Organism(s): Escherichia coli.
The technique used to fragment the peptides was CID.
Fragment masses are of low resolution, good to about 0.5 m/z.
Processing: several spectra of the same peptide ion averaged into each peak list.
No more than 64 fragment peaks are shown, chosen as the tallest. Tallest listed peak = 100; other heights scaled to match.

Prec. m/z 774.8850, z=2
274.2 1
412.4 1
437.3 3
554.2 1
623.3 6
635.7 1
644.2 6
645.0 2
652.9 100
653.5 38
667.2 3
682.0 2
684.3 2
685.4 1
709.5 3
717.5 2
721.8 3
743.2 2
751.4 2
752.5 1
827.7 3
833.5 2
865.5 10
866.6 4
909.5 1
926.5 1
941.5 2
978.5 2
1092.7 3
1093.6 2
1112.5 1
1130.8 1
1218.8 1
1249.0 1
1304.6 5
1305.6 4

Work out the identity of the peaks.
* 274.2 = y2
* 437.3 = y3
* 623.3 = y4
* 751.4 = y5
* 865.5 = y6
* 1092.7 = y8
* 1304.6 = y10
* 652.9 = y10 2+
* 709.5 = y11 2+
* 684.3 = b6
* 926.5 = b8
* 1112.5 = b9
* 554.2 = b5-NH3
* 667.2 = b6-NH3
* 752.5 = y5 isotope
* 866.6 = y6 isotope
* 1093.6 = y8 isotope
* 1305.6 = y10 isotope

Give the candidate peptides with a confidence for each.
MLPDNINQWYVR, probability 99%